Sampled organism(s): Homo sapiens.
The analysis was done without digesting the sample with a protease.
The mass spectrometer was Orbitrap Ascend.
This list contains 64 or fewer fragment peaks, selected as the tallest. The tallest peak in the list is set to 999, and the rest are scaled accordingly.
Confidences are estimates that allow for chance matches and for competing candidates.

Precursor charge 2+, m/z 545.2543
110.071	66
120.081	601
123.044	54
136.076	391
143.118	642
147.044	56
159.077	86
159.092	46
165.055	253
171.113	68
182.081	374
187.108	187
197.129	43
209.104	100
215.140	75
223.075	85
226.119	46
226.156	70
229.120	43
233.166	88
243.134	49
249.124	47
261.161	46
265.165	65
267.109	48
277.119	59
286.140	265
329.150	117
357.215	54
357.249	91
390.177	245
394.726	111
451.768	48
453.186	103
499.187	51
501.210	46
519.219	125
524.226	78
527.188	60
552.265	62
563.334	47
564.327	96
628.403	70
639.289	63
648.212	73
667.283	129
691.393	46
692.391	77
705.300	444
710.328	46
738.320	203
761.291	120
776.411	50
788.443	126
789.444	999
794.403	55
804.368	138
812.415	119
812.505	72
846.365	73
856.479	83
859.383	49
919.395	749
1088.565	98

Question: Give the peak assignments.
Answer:
110.07 → H immonium
136.08 → Y immonium
143.12 → a2
159.09 → W immonium
171.11 → b2
182.08 → y1
286.14 → b3
390.18 → y3
453.19 → internal-WEH
501.21 → y4-H2O
519.22 → y4
524.23 → internal-WEHA
705.30 → y5
804.37 → y6
919.40 → y7

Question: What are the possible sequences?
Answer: GIDVWEHAY (confident)